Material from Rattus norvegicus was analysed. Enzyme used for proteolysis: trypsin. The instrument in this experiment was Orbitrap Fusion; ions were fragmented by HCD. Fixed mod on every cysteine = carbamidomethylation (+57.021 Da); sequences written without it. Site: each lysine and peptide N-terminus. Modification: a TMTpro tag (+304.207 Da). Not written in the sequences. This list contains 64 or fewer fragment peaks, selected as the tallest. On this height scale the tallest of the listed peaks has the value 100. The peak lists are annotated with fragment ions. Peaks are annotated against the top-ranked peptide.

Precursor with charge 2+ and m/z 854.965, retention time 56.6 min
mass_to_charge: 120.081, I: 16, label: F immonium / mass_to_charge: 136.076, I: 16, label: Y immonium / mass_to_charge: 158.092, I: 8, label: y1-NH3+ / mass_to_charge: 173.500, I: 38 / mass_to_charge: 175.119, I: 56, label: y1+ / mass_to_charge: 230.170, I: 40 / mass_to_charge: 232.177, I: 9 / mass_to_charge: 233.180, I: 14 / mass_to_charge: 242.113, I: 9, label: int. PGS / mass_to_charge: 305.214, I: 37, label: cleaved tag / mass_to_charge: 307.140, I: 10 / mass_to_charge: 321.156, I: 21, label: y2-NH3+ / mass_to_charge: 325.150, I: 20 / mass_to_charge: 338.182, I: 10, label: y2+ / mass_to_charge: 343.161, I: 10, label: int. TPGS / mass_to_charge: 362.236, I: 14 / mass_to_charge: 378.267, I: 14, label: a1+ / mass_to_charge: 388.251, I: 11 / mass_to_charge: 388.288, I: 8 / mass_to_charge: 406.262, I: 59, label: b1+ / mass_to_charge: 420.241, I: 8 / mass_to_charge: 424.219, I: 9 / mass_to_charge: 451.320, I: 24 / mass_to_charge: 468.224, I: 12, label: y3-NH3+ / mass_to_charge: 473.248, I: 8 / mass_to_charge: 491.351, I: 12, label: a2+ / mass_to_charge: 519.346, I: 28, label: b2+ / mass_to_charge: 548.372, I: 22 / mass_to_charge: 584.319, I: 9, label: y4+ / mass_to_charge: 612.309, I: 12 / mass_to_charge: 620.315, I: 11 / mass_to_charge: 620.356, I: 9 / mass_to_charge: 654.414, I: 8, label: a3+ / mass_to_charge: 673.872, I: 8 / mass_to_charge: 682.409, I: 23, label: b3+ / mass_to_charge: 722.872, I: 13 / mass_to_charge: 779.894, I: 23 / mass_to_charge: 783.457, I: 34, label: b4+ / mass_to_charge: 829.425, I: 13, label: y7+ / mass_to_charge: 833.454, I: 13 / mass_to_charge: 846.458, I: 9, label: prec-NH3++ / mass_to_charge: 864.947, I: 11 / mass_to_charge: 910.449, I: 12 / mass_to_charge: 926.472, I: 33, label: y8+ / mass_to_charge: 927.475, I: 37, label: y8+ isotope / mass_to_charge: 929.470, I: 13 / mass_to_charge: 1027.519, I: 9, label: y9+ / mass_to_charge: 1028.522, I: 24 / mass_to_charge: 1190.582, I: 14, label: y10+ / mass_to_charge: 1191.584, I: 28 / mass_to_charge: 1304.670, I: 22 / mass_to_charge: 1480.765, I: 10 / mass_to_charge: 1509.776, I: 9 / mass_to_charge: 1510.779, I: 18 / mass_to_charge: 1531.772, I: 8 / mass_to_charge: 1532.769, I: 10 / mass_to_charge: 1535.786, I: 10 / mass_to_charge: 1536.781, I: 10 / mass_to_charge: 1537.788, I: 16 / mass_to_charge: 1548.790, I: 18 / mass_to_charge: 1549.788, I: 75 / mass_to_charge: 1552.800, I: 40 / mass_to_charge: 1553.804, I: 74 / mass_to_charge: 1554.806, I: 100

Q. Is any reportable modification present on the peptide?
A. No, none.

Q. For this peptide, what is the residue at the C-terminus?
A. Arginine [R].

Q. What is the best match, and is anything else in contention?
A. TIYTPGSTVFYR, probability 99%

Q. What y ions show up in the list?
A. y1, y2, y4, y7, y8, y9 and y10.

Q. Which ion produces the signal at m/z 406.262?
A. The identity of the m/z 406.262 peak is b1+: the first residue (T), charge 1+.